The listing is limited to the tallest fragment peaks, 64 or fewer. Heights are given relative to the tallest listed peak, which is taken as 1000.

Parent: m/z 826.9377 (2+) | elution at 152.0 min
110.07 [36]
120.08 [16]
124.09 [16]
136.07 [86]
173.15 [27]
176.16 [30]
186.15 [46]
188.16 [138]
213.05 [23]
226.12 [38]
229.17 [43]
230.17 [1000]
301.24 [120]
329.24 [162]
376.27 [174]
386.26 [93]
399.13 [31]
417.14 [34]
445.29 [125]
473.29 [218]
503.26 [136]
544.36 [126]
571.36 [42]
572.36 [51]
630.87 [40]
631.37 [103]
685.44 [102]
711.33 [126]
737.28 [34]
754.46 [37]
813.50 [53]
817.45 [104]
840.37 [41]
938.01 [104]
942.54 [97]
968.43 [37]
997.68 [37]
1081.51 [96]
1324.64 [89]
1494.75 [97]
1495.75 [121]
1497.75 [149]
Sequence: [TMT6plex]-VGSVLQEGC[Methylthio]EK[TMT6plex] (confidence 99%)
Chemical formula: C64[13C]8H123N15[15N]2O22S2; Calculated mass: 1651.8679 Da; Mass error: -4.3 ppm; Bonds covered: 8 of 10; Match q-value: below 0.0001; Precursor neutral mass: 1651.861 Da
Annotation:
intact tag	230.17
a1	301.24
b1	329.24
y1	376.27
b2	386.26
a3	445.29
b3	473.29
a4	544.36
b4	572.36
b5	685.44
y4	711.33
b6	813.50
y5	840.37
b7	942.54
y6	968.43
y7	1081.51
y10	1324.64

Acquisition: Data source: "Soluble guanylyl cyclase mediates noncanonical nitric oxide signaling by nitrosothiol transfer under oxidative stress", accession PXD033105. Species in the dataset: Mus musculus and Rattus norvegicus. Proteins digested with trypsin, TMT 10-plex labelled, pooled, high-pH RP fractionated; biotinylated (formerly S-nitrosated) peptides enriched by avidin affinity; nano-LC C18 on Orbitrap, data-dependent CID MS/MS. Cleavage enzyme: trypsin. Analysis was carried out on Q Exactive HF.